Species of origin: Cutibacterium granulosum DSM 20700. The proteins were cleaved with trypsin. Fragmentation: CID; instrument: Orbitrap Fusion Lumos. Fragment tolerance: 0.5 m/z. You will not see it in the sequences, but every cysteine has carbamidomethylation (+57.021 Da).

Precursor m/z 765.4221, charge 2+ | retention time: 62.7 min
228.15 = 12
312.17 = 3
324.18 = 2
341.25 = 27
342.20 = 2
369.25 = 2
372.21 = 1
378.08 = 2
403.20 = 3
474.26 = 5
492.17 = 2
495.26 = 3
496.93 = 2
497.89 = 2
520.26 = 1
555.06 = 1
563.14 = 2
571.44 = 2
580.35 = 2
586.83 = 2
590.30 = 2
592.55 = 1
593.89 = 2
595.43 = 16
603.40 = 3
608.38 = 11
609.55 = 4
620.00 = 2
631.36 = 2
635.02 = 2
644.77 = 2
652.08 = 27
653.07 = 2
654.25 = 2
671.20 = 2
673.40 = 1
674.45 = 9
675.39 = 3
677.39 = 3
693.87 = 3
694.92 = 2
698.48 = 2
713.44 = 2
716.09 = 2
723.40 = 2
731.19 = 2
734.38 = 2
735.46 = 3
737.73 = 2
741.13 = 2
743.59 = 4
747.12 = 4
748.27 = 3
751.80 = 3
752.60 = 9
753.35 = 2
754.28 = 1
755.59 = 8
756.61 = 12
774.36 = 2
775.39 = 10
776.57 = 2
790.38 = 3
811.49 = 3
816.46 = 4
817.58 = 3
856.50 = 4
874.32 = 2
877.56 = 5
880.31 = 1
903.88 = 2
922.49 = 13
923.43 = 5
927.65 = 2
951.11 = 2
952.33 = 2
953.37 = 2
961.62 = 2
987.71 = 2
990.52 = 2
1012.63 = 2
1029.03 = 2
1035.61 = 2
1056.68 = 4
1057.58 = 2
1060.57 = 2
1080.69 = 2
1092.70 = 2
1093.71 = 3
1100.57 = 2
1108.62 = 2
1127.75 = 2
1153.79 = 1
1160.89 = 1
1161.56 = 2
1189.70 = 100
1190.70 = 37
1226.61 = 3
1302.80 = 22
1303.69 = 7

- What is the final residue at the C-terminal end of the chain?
  Arginine, written R.

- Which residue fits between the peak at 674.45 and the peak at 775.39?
  A difference of 100.94 is observed; it matches threonine (T), residue mass 101.05.

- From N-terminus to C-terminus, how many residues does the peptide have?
  Number of residues: 14.

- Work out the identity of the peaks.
  228.15 -> b2 | 341.25 -> b3 | 403.20 -> y3 | 474.26 -> y4 | 495.26 -> b5 | 590.30 -> b6-H2O | 595.43 -> y11++ | 603.40 -> y5 | 608.38 -> b6 | 609.55 -> b6 13C | 652.08 -> y12++ | 674.45 -> y6 | 675.39 -> y6 13C | 716.09 -> y13++ | 755.59 -> b7 | 756.61 -> prec-H2O++ | 775.39 -> y7 | 776.57 -> y7 13C | 856.50 -> b8 | 922.49 -> y8 | 923.43 -> y8 13C | 927.65 -> b9 | 1035.61 -> y9 | 1056.68 -> b10 | 1057.58 -> b10 13C | 1127.75 -> b11 | 1189.70 -> y11 | 1190.70 -> y11 13C | 1226.61 -> b12 | 1302.80 -> y12 | 1303.69 -> y12 13C

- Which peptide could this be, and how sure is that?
  1. VQLPGLFTAEAVER | 99%

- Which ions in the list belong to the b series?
  b2, b3, b5, b6, b7, b8, b9, b10, b11 and b12.

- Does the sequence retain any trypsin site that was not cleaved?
  None.